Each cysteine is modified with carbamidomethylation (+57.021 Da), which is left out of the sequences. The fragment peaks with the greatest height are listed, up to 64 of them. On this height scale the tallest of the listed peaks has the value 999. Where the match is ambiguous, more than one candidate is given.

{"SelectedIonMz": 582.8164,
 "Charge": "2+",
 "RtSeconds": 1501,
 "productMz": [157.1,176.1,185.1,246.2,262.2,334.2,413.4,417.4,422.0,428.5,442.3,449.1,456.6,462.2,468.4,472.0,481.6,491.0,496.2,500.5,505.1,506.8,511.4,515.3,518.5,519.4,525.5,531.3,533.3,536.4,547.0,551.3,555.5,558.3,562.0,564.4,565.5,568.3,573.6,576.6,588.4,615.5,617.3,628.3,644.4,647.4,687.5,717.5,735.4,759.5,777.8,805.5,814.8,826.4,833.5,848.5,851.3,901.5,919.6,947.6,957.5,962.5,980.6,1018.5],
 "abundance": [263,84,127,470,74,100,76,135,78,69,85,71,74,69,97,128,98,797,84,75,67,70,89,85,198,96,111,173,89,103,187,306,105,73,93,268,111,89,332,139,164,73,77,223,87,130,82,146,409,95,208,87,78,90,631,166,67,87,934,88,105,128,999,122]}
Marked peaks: [(246.2, "y_2 +VK"), (519.4, "y_5 +ASD"), (647.4, "y_6 +K"), (833.5, "y_8 +GE"), (417.4, "y_8++"), (980.6, "y_9 +F"), (491.0, "y_9++"), (185.1, "b_2 +AI"), (717.5, "b_7"), (919.6, "b_9 +SD"), (1018.5, "b_10 +V"), (759.5, "y_7-NH3"), (962.5, "y_9-H2O"), (628.3, "b_6-H2O"), (901.5, "b_9-H2O"), (157.1, "a_2"), (573.6, "parent-H2O++")]
Putative IDs:
#1 AIFGEKASDVK	high
PTMs: none
Chemical formula: C52H85N13O17
Matched intensity: 51%
Bonds covered: 7 of 10
Neutral mass: 1163.618 Da

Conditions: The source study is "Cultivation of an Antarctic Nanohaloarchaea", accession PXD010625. Conditions of this sample: run type: fraction series; organism: Candidatus Nanohaloarchaeum antarcticus with Halorubrum lacusprofundi (enrichment co-culture); material: cells (whole cell protein extract); extract: SDS-PAGE gel slice, in-gel trypsin digest; fraction: gel slice 175-315 kDa. The digest was prepared with trypsin. The spectra were recorded on Orbitrap Fusion Lumos. Fragments were measured at unit resolution, so match them within 0.5 m/z.